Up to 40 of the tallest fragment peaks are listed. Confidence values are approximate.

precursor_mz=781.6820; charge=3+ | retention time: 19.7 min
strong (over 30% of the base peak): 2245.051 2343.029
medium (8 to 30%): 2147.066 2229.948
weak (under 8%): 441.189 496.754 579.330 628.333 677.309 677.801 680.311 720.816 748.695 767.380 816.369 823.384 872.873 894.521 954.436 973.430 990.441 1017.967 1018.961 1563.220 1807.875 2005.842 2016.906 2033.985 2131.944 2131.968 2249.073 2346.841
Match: LPQSSSSESSPPS(ph)PQPTKVS(ph)R
Probability correct: 80%
Competing matches: LPQSSSSESSPPS(ph)PQPT(ph)KVSR [5%]
The site of the modification is ambiguous.
Organism: Homo sapiens
Matched peaks (best match):
2343.029 → prec
2229.948 → y_20
2131.968 → y_20-H3PO4
990.441 → b_10
441.189 → y_3
496.754 → y_8 2+
677.309 → y_11 2+
894.521 → y_8-H3PO4
720.816 → y_12 2+
767.380 → y_6
816.369 → b_8
823.384 → y_15-H3PO4 2+
1017.967 → y_19-H3PO4 2+

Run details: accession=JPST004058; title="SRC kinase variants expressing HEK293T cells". The sample under study is from Homo sapiens. Experimental condition: strain: HEK293T; material: cell lysate; extract: TiO2 phosphopeptide enrichment. Protease: trypsin.